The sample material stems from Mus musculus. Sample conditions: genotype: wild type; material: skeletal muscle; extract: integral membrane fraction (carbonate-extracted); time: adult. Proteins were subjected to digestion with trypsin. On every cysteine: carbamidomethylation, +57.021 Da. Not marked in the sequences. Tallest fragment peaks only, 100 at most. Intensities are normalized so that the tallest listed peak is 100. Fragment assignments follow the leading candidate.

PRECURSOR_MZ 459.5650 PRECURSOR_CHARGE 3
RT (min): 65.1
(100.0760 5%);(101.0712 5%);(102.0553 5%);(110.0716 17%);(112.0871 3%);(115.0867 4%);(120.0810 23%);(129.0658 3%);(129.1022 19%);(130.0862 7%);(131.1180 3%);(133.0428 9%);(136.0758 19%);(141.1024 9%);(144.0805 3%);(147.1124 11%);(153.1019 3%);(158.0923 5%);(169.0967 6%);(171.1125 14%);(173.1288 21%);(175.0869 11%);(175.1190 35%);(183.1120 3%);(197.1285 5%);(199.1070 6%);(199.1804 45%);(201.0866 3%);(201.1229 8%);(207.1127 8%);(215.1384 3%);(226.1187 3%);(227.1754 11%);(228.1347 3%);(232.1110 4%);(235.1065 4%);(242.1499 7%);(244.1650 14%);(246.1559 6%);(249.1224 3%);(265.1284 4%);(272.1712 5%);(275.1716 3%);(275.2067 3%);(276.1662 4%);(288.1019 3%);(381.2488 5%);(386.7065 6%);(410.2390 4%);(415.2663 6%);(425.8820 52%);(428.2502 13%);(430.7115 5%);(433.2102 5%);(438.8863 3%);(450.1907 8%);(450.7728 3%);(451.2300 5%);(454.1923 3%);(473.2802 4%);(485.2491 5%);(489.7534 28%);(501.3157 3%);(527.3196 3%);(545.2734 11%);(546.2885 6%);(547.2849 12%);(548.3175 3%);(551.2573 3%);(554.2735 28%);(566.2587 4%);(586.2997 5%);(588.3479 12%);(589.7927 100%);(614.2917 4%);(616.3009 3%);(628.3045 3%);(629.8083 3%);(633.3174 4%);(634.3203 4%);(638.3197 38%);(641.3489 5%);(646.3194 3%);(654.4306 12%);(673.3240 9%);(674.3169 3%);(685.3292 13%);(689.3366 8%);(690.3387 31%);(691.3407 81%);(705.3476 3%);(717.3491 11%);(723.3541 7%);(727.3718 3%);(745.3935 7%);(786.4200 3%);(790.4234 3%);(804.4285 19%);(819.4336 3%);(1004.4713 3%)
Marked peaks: 175.1190: y1, 451.2300: y3, 226.1187: y3 2+, 433.2102: y6 2+, 489.7534: y7 2+, 554.2735: y8 2+, 589.7927: y9 2+, 638.3197: y10 2+, 425.8820: y10 3+, 199.1070: b2, 158.0923: y1-NH3, 545.2734: y8-H2O 2+, 629.8083: y10-NH3 2+, 171.1125: a2, 242.1499: a3, 102.0553: imm. E, 112.0871: imm. R-NH3, 120.0810: imm. F
Potential peptides:
1. TPAEIREEFER - confident
Modifications: none | Formula: C59H93N17O21 | Mass error: -0.0 ppm | Bond coverage: 7 of 10 | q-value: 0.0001 | From protein: DnaJ homolog subfamily C member 11 (Dnajc11, Q5U458) | Organism: Mus musculus | Neutral mass: 1375.673 Da | Stretches of unproven order: R6-E8, F9-E10